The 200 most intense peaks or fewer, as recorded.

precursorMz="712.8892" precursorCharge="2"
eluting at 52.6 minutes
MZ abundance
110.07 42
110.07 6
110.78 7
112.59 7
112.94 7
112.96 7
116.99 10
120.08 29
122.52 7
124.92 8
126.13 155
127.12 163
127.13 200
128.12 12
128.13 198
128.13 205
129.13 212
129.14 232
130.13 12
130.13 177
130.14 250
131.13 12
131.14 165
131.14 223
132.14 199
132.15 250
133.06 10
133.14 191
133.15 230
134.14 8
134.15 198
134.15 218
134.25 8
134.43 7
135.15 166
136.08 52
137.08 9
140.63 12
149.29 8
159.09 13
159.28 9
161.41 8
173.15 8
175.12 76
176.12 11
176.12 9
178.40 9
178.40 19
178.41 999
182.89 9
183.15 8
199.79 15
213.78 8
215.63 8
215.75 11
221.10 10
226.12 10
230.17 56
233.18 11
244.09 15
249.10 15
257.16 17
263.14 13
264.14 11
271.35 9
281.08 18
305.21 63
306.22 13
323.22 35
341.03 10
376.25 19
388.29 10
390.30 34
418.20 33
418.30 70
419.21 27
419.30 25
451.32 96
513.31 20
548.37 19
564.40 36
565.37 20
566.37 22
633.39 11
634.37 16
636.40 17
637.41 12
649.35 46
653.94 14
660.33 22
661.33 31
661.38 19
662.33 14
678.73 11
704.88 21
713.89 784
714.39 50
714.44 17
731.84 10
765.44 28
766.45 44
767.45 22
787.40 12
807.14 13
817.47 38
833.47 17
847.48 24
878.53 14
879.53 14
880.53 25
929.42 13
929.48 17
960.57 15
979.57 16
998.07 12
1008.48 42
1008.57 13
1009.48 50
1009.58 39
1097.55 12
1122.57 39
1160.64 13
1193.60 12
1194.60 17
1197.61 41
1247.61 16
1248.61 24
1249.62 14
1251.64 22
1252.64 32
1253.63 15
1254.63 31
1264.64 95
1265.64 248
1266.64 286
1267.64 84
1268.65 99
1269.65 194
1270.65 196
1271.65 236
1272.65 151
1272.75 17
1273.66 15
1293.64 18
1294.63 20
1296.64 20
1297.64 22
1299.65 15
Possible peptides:
  [TMTpro]-LFAELENER (confidence 90%)
Elemental formula: C57[13C]7H102N14[15N]2O20; Bond coverage: 7 of 8; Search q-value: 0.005; Protein match: Cilia- and flagella-associated protein 74 (CFAP74, Q9C0B2); Position in protein: 145-153; Neutral mass: 1423.764 Da; Stretches of unproven order: N7-E8
Fragment ions: y1+ 175.12, y3+ 418.20, y5+ 660.33, b1+ 418.30, b2+ 565.37, b3+ 636.40, b4+ 765.44, b5+ 878.53, a1+ 390.30, immonium F 120.08, intact tag 305.21, reporter ion 126.13, reporter ion 127.12, reporter ion 127.13, reporter ion 128.12, reporter ion 128.13, reporter ion 128.13, reporter ion 129.13, reporter ion 129.14, reporter ion 130.13, reporter ion 130.13, reporter ion 130.14, reporter ion 131.13, reporter ion 131.14, reporter ion 131.14, reporter ion 132.14, reporter ion 132.15, reporter ion 133.14, reporter ion 133.15, reporter ion 134.14, reporter ion 134.15, reporter ion 134.15, reporter ion 135.15, y1+ iso1 176.12, intact tag iso1 306.22, b1+ iso1 419.30, b3+ iso1 637.41, b5+ iso1 879.53

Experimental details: The specimen is from Homo sapiens. The sample: strain: HCT116; material: cell lysate; extract: soluble fraction after 48-58 °C heat gradient; multiplexed treatments: water control, O-acetyl-ADP-ribose, ADP-ribose, nicotinamide, NAD, AMP (1 mM each). Digestion was done with trypsin. Acquired on Orbitrap Fusion Lumos with HCD.